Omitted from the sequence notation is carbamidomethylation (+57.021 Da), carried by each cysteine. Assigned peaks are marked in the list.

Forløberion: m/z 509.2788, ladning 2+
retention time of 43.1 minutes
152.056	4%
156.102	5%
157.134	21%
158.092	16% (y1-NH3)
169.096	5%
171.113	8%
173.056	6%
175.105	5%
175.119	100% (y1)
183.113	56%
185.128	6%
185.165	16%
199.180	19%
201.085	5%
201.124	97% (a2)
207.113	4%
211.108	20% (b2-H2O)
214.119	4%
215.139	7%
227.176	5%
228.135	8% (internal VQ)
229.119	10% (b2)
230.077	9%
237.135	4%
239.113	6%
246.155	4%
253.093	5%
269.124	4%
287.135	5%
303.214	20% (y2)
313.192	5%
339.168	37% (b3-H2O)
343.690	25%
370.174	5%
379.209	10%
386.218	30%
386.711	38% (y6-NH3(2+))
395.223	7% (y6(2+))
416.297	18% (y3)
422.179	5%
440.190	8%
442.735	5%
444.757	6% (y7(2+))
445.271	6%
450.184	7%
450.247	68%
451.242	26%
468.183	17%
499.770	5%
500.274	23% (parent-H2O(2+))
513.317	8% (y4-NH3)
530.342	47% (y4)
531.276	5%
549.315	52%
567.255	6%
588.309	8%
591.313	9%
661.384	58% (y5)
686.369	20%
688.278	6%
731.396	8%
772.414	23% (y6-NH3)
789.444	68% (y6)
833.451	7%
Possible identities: {"EVQMNIKR": "99%"}
PTMs: none
Calculated mass: 1016.5437 Da
Backbone bonds with an ion: 7 of 7
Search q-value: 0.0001
Stretches of unproven order: none
Likely interfering peptide: DGGTHVAGFR [z=2] - 173.06 [b2] | 230.08 [b3] | 379.21 [y3] | 450.25 [y4] | 468.18 [b5] | 549.32 [y5] | 567.26 [b6] | 686.37 [y6]

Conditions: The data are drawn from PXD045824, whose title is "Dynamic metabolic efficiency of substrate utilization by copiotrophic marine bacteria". Organisms in this study: Alteromonas macleodii and Ruegeria pomeroyi DSS-3. The sample: strain: DSS-3; material: cells; medium: acetate. Proteins were subjected to digestion with trypsin. Analysis was carried out on Orbitrap Fusion.